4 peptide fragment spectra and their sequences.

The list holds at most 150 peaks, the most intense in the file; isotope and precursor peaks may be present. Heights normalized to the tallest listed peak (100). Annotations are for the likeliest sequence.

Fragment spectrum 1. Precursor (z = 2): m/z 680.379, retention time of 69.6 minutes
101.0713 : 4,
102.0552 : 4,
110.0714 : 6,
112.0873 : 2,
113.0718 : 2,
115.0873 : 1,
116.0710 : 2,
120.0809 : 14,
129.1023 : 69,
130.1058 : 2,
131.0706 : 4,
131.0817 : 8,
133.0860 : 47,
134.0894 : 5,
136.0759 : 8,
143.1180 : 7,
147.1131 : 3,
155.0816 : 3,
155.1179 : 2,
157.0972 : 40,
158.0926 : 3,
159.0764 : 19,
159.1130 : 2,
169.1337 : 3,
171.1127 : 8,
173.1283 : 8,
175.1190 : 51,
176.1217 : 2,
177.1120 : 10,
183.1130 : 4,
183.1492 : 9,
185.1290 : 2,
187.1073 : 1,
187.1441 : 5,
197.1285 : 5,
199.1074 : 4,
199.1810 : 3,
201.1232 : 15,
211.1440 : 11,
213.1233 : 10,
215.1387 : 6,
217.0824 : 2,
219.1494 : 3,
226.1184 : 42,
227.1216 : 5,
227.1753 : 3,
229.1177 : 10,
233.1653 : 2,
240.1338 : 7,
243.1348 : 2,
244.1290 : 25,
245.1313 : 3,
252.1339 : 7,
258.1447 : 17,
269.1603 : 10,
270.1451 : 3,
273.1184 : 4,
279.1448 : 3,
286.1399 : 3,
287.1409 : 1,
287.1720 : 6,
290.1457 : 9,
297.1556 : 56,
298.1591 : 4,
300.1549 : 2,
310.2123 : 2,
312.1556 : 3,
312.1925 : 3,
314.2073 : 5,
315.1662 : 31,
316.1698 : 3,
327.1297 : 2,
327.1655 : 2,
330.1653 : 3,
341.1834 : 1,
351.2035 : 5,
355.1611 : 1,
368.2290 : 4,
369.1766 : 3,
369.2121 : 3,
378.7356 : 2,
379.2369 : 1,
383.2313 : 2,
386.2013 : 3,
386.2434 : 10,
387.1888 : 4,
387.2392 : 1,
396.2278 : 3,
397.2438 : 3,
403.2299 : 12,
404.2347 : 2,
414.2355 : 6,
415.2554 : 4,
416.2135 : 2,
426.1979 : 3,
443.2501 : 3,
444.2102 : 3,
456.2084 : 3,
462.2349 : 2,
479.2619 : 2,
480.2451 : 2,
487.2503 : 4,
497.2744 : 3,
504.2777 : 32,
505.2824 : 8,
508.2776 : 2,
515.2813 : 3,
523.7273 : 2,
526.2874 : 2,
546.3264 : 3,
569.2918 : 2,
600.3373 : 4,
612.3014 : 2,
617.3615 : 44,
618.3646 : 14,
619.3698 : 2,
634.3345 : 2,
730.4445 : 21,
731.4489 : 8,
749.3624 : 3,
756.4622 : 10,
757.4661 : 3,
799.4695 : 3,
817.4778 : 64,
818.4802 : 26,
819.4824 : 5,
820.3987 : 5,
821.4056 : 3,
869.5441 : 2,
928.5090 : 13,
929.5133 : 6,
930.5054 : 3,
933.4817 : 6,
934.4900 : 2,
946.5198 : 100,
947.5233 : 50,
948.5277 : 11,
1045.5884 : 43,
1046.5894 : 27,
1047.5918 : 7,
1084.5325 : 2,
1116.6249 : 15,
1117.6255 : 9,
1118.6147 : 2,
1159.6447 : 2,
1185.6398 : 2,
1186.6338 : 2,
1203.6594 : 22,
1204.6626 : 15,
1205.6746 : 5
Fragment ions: {"175.1190": "y1", "290.1457": "y2", "403.2299": "y3", "504.2777": "y4", "617.3615": "y5", "730.4445": "y6", "817.4778": "y7", "946.5198": "y8", "1045.5884": "y9", "1116.6249": "y10", "1203.6594": "y11", "157.0972": "b2", "244.1290": "b3", "315.1662": "b4", "414.2355": "b5", "1185.6398": "b12", "158.0926": "y1-NH3", "273.1184": "y2-NH3", "386.2013": "y3-NH3", "487.2503": "y4-NH3", "600.3373": "y5-NH3", "799.4695": "y7-H2O", "928.5090": "y8-H2O", "226.1184": "b3-H2O", "297.1556": "b4-H2O", "396.2278": "b5-H2O", "612.3014": "b7-H2O", "129.1023": "a2", "287.1720": "a4", "131.0817": "SA-CO internal", "143.1180": "AV-CO internal", "159.0764": "SA internal", "159.1130": "VS-CO internal", "171.1127": "AV internal", "173.1283": "SI-CO internal", "183.1130": "SI-H2O internal", "187.1073": "VS internal", "187.1441": "LT-CO internal", "197.1285": "LT-H2O internal", "199.1810": "IL-CO internal", "201.1232": "SI internal", "215.1387": "LT internal", "217.0824": "ES internal", "227.1753": "IL internal", "229.1177": "VE internal", "240.1338": "VSA-H2O internal", "258.1447": "VSA internal", "300.1549": "AVE internal", "312.1556": "ESI-H2O internal", "314.2073": "SIL internal", "330.1653": "ESI internal", "387.1888": "SAVE internal", "415.2554": "SILT internal", "443.2501": "ESIL internal", "102.0552": "imm(E)", "112.0873": "imm(R-NH3)", "130.1058": "a2 isotope", "176.1217": "y1 isotope", "227.1216": "b3-H2O isotope", "245.1313": "b3 isotope", "298.1591": "b4-H2O isotope", "316.1698": "b4 isotope", "404.2347": "y3 isotope", "505.2824": "y4 isotope", "618.3646": "y5 isotope", "619.3698": "y5 2nd isotope", "731.4489": "y6 isotope", "818.4802": "y7 isotope", "819.4824": "y7 2nd isotope", "929.5133": "y8-H2O isotope", "947.5233": "y8 isotope", "948.5277": "y8 2nd isotope", "1046.5894": "y9 isotope", "1047.5918": "y9 2nd isotope", "1117.6255": "y10 isotope", "1186.6338": "b12 isotope", "1204.6626": "y11 isotope", "1205.6746": "y11 2nd isotope"}
Match: GVSAVESILTLDR
How sure: very strong
Also possible: none in contention
Mods: none
Cleavages seen: 11 of 12
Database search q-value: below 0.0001
Protein match: Kinesin heavy chain 73, isoform E (Khc-73, A0A0B4KFR5)
Observed mass: 1358.743 Da

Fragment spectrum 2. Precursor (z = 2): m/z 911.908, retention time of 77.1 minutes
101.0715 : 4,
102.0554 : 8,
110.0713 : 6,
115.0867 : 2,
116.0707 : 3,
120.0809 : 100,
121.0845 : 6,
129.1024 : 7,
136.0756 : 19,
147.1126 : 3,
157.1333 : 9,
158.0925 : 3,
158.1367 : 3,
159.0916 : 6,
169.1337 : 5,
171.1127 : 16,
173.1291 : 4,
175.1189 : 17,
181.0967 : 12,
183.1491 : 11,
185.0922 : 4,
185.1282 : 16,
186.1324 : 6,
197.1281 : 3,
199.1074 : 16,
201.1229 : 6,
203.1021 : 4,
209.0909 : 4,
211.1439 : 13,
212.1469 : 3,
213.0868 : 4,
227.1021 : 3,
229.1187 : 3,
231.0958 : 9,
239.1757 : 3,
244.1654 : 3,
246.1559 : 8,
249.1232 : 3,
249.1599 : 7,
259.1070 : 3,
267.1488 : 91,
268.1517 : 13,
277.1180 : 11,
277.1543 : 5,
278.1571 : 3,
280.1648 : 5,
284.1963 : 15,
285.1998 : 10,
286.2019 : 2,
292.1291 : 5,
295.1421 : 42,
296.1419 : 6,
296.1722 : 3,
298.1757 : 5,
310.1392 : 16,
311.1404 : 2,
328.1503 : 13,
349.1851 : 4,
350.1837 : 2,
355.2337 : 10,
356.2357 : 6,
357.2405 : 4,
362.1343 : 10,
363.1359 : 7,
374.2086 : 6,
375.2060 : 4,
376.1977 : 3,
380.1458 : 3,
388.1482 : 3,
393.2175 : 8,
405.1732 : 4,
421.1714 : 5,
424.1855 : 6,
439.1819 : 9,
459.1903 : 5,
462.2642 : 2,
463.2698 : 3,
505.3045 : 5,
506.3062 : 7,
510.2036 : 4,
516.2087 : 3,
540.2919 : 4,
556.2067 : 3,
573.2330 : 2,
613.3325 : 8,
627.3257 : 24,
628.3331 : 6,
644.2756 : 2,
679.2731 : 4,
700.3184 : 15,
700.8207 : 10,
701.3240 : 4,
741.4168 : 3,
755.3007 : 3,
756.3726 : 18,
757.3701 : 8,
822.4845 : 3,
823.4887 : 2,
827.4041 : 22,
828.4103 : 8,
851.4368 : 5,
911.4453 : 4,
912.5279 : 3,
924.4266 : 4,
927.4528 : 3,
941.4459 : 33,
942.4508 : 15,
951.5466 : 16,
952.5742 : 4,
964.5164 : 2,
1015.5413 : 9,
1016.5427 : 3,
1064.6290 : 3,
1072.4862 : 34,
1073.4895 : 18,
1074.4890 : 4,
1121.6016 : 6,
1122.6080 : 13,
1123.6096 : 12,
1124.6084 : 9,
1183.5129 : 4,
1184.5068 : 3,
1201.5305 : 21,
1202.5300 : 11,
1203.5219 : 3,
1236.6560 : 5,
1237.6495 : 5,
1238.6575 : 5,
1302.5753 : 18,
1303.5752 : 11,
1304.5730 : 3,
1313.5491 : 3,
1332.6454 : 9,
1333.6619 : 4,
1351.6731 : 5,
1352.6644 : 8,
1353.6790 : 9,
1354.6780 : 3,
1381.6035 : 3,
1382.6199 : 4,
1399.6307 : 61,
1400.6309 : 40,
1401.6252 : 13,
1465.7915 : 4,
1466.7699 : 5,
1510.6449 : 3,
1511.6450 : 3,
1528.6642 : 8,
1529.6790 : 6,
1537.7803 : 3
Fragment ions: {"175.1189": "y1", "246.1559": "y2", "540.2919": "y4", "627.3257": "y5", "756.3726": "y6", "827.4041": "y7", "941.4459": "y8", "1072.4862": "y9", "1201.5305": "y10", "1302.5753": "y11", "1399.6307": "y12", "700.3184": "y12 2+", "1528.6642": "y13", "295.1421": "b2", "424.1855": "b3", "158.0925": "y1-NH3", "376.1977": "y3-NH3", "924.4266": "y8-NH3", "1183.5129": "y10-H2O", "1511.6450": "y13-NH3", "267.1488": "a2", "171.1127": "PT-CO internal", "181.0967": "PT-H2O internal", "199.1074": "PT internal", "203.1021": "TE-CO internal", "209.0909": "EP-H2O internal", "213.0868": "TE-H2O internal", "227.1021": "EP internal", "231.0958": "TE internal", "249.1232": "FE-CO internal", "259.1070": "FE-H2O internal", "277.1180": "FE internal", "310.1392": "EPT-H2O internal", "328.1503": "EPT internal", "459.1903": "PTEM internal", "573.2330": "PTEMN internal", "102.0554": "imm(E)", "120.0809": "imm(F)", "121.0845": "imm(F) isotope", "268.1517": "a2 isotope", "311.1404": "EPT-H2O internal isotope", "628.3331": "y5 isotope", "700.8207": "y12 2+ isotope", "701.3240": "y12 2+ 2nd isotope", "757.3701": "y6 isotope", "828.4103": "y7 isotope", "942.4508": "y8 isotope", "1073.4895": "y9 isotope", "1074.4890": "y9 2nd isotope", "1184.5068": "y10-H2O isotope", "1202.5300": "y10 isotope", "1303.5752": "y11 isotope", "1304.5730": "y11 2nd isotope", "1400.6309": "y12 isotope", "1401.6252": "y12 2nd isotope", "1529.6790": "y13 isotope"}
Match: FFEPTEMNAESFFAR
How sure: very strong
Also possible: none in contention
Mods: none
Cleavages seen: 12 of 14
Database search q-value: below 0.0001
Observed mass: 1821.801 Da

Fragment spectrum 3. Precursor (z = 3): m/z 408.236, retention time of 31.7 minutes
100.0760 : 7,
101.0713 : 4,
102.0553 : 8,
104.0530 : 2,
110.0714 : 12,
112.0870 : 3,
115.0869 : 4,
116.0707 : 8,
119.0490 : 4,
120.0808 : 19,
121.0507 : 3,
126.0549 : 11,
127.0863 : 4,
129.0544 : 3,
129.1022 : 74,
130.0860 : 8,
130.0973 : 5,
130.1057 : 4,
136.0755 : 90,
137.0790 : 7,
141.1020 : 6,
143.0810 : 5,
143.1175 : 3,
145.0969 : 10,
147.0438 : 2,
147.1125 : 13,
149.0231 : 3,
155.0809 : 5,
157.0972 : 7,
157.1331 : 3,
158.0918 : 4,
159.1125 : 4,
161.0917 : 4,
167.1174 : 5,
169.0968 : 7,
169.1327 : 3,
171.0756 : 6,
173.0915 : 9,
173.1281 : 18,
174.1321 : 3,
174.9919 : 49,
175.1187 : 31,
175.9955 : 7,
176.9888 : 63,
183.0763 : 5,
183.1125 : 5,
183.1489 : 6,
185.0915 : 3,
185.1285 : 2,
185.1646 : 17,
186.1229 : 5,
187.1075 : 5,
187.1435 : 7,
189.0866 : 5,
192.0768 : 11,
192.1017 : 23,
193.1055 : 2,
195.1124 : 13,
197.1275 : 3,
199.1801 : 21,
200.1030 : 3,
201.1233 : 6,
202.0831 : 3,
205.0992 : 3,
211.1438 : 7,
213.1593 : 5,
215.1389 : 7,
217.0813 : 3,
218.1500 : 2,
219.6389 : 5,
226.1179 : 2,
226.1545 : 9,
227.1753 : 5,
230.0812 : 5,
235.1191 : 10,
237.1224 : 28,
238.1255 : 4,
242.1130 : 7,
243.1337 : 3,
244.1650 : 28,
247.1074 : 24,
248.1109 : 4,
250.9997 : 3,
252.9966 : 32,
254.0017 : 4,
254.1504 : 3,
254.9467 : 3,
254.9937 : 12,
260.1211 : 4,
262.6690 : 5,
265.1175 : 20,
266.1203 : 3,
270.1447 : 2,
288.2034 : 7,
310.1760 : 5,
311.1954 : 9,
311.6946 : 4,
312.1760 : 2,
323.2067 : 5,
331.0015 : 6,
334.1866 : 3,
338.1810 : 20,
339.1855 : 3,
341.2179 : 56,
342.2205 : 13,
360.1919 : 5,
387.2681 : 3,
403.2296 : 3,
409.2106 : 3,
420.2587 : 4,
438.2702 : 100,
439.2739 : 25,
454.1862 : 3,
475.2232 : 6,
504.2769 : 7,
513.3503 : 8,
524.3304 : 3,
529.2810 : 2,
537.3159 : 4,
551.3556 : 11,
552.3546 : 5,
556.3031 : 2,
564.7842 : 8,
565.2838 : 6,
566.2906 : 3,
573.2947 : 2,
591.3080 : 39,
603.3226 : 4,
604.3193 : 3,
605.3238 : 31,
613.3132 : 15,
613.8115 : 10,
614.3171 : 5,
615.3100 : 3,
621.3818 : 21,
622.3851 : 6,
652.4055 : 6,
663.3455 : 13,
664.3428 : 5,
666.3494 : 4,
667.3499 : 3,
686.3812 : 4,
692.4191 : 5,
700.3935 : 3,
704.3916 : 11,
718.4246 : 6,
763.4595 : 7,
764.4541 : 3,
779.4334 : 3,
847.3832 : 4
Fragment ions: {"175.1187": "y1", "387.2681": "y3", "524.3304": "y4", "262.6690": "y4 2+", "621.3818": "y5", "311.1954": "y5 2+", "692.4191": "y6", "763.4595": "y7", "173.0915": "b2", "158.0918": "y1-NH3", "155.0809": "b2-H2O", "254.1504": "b3-H2O", "145.0969": "a2", "244.1650": "a3", "110.0714": "imm(H)", "112.0870": "imm(R-NH3)", "311.6946": "y5 2+ isotope", "622.3851": "y5 isotope"}
Match: ATVSTAAPHIVR
How sure: strong
Also possible: none in contention
Mods: none
Cleavages seen: 7 of 11
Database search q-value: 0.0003
Protein match: Acinus, isoform A (Acn, Q9VJ12)
Observed mass: 1221.686 Da

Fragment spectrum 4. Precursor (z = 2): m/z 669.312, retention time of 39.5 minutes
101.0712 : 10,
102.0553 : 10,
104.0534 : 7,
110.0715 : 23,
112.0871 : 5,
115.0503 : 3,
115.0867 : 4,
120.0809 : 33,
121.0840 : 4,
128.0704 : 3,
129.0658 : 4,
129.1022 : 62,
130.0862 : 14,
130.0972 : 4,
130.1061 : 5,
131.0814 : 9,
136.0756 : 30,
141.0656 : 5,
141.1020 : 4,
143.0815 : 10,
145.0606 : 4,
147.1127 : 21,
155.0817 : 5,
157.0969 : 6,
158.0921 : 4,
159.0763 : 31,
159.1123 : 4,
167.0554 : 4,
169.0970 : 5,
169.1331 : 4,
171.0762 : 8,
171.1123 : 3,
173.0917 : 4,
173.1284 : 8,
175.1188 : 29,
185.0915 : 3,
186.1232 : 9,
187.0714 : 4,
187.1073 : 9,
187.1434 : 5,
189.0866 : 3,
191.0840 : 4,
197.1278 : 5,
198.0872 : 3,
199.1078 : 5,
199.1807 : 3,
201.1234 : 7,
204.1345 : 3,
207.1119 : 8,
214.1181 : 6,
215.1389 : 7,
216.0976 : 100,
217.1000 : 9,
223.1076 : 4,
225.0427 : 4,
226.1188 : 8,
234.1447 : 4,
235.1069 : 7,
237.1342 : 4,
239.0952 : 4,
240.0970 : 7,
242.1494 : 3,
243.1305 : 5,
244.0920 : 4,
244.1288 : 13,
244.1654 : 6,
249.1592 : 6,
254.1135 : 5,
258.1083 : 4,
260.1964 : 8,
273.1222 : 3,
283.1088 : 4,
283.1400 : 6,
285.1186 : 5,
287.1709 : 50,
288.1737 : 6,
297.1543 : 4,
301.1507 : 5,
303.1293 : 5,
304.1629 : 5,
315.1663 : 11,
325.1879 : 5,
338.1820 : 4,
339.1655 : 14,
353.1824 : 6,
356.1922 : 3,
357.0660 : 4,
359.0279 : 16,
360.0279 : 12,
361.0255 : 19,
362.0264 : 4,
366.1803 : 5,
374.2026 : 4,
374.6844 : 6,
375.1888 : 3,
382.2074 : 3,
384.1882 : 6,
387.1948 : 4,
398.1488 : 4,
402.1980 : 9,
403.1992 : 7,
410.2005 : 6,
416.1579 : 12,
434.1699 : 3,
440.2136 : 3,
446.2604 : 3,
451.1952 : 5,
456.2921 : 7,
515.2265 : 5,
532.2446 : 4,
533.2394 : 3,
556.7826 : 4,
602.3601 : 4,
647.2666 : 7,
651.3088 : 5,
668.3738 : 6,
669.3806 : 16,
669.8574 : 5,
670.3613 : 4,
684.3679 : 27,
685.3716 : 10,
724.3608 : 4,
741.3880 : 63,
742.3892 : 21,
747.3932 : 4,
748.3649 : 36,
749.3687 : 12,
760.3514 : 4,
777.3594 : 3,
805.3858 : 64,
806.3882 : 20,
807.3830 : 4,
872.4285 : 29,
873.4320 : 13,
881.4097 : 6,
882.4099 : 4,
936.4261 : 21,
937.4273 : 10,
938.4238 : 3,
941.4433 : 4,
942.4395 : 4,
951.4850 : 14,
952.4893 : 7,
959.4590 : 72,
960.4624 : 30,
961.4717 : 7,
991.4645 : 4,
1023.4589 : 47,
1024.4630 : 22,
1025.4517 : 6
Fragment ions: {"175.1188": "y1", "304.1629": "y2", "451.1952": "y3", "651.3088": "y5", "748.3649": "y6", "374.6844": "y6 2+", "805.3858": "y7", "936.4261": "y8", "1023.4589": "y9", "159.0763": "b2", "216.0976": "b3", "315.1663": "b4", "402.1980": "b5", "533.2394": "b6", "158.0921": "y1-NH3", "434.1699": "y3-NH3", "684.3679": "y6-CH4SO", "741.3880": "y7-CH4SO", "872.4285": "y8-CH4SO", "959.4590": "y9-CH4SO", "141.0656": "b2-H2O", "198.0872": "b3-H2O", "297.1543": "b4-H2O", "384.1882": "b5-H2O", "515.2265": "b6-H2O", "131.0814": "a2", "287.1709": "a4", "374.2026": "a5", "214.1181": "GGV internal", "226.1188": "GVS-H2O internal", "244.1288": "GVS internal", "301.1507": "GGVS internal", "102.0553": "imm(E)", "104.0534": "imm(M)", "112.0871": "imm(R-NH3)", "217.1000": "b3 isotope", "288.1737": "a4 isotope", "375.1888": "y6 2+ isotope", "685.3716": "y6-CH4SO isotope", "742.3892": "y7-CH4SO isotope", "749.3687": "y6 isotope", "806.3882": "y7 isotope", "873.4320": "y8-CH4SO isotope", "937.4273": "y8 isotope", "938.4238": "y8 2nd isotope", "960.4624": "y9-CH4SO isotope", "961.4717": "y9-CH4SO 2nd isotope", "1024.4630": "y9 isotope"}
Match: TGGVSMGPSLM(ox)ER
How sure: very strong
Also possible: none in contention
Mods: oxidation on M11
Cleavages seen: 10 of 12
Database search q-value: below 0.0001
Protein match: FI21110p1 (Dmel\CG15747, Q9VYE3)
Observed mass: 1336.609 Da

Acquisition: Sampled organism(s): Drosophila melanogaster. Peptides were produced with trypsin as the protease. Acquired on Q Exactive with HCD.